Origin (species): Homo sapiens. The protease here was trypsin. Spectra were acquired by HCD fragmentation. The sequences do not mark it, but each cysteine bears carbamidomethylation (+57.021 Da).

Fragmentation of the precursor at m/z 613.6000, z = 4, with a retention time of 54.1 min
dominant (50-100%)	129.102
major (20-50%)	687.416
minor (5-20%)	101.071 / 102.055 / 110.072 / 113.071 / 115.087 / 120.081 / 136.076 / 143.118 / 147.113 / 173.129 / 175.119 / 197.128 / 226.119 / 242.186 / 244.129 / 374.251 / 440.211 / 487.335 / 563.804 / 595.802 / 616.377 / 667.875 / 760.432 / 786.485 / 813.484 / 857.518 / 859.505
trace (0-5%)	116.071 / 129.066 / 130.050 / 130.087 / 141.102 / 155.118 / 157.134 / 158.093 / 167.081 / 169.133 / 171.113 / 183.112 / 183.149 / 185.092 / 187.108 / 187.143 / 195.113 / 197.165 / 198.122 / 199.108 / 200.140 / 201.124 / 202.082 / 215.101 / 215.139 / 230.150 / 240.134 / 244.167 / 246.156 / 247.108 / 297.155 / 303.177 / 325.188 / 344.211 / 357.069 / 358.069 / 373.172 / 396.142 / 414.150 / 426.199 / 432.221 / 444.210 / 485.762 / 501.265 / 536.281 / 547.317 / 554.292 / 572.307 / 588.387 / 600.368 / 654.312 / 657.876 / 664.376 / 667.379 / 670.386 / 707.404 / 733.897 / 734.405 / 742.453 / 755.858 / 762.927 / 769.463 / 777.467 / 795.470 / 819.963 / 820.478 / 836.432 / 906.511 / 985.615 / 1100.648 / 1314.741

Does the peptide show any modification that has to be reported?
No.

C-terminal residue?
R, arginine.

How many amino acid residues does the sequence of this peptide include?
22 amino acid residues.

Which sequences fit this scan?
KLKEDKAPQVDVDKAVAELKAR [good]

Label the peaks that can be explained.
101.071 [Imm-Q] | 102.055 [Imm-E] | 158.093 [y(1)-17] | 175.119 [y(1)] | 242.186 [b(2)] | 246.156 [y(2)] | 297.155 [int APQ] | 325.188 [int PQV] | 344.211 [y(6)(2+)] | 373.172 [int KED] | 374.251 [y(3)] | 440.211 [int PQVD] | 444.210 [int EDKA] | 487.335 [y(4)] | 501.265 [int KEDK] | 616.377 [y(5)] | 654.312 [int PQVDVD] | 657.876 [y(12)(2+)] | 667.379 [b(12)-18(2+)] | 667.875 [b(12)-17(2+)] | 670.386 [y(6)-17] | 687.416 [y(6)] | 707.404 [y(13)(2+)] | 733.897 [b(13)(2+)] | 734.405 [b(13)(2+)+i] | 742.453 [b(6)] | 762.927 [y(14)-17(2+)] | 769.463 [y(7)-17] | 786.485 [y(7)] | 795.470 [b(7)-18] | 813.484 [b(7)] | 819.963 [y(15)(2+)] | 857.518 [y(8)] | 985.615 [y(9)] | 1100.648 [y(10)] | 1314.741 [y(12)]